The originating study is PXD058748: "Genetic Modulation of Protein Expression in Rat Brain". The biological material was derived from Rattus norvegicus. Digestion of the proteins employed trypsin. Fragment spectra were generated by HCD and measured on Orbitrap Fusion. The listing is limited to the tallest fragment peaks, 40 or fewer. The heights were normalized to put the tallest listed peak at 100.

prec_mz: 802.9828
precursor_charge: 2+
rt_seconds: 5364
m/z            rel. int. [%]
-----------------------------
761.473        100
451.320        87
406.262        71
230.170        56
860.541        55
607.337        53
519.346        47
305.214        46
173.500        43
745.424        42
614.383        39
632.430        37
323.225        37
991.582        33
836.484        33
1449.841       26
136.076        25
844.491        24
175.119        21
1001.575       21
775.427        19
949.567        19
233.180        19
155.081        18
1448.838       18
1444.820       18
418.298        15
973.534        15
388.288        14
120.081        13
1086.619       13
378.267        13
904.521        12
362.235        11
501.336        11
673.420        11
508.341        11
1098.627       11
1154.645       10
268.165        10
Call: [+304.2071]-TILEVMYK[+304.2071]
Confidence: 99%
Other possibilities: none
Formula: C62[13C]14H127N11[15N]4O19S | Mass error: +0.4 ppm | Share of listed intensity explained: 57% | Cleavages seen: 7 of 7 | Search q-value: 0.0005 | Protein match: Ig-like domain-containing protein (A0ABK0LF01) | Location: 42-49 | Species: Rattus norvegicus | Order not fixed by the main ion series: none
Peak labels: [(136.076, "Imm-Y"), (305.214, "whole tag"), (378.267, "a1"), (406.262, "b1"), (451.320, "y1"), (501.336, "b2-H2O"), (519.346, "b2"), (614.383, "y2"), (632.430, "b3"), (745.424, "y3"), (761.473, "b4"), (844.491, "y4"), (860.541, "b5"), (973.534, "y5"), (991.582, "b6"), (1086.619, "y6"), (1154.645, "b7")]